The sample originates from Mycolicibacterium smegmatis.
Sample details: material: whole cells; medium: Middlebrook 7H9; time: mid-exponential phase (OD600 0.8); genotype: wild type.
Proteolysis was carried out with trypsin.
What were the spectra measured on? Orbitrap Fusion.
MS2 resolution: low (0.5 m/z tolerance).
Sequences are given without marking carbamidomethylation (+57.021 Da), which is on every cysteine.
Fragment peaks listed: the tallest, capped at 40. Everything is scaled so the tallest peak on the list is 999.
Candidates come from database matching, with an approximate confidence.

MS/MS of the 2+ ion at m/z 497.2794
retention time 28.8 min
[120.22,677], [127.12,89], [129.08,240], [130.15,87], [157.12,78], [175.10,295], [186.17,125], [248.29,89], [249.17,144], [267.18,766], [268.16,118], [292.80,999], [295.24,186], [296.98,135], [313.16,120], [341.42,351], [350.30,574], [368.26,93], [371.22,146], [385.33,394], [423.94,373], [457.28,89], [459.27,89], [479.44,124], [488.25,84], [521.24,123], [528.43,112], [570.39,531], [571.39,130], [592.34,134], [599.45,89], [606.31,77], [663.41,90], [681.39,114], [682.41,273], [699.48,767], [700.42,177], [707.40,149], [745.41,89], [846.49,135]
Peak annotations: 175.10 y1 +R | 385.33 y3 +PI | 570.39 y5 +GK | 699.48 y6 +E | 350.30 y6++ | 846.49 y7 +F | 423.94 y7++ | 295.24 b2 +FF | 157.12 y1-H2O | 368.26 y3-NH3 | 681.39 y6-H2O | 682.41 y6-NH3 | 341.42 y6-H2O++ | 592.34 b5-NH3 | 267.18 a2 | 488.25 prec-H2O++ | 571.39 y5 13C | 700.42 y6 13C
Best hit: FFEGKPIR
Reliability: 99%
Chemical formula: C48H72N12O11 | Bonds covered: 5 of 7 | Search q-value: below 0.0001 | Precursor neutral mass: 992.544 Da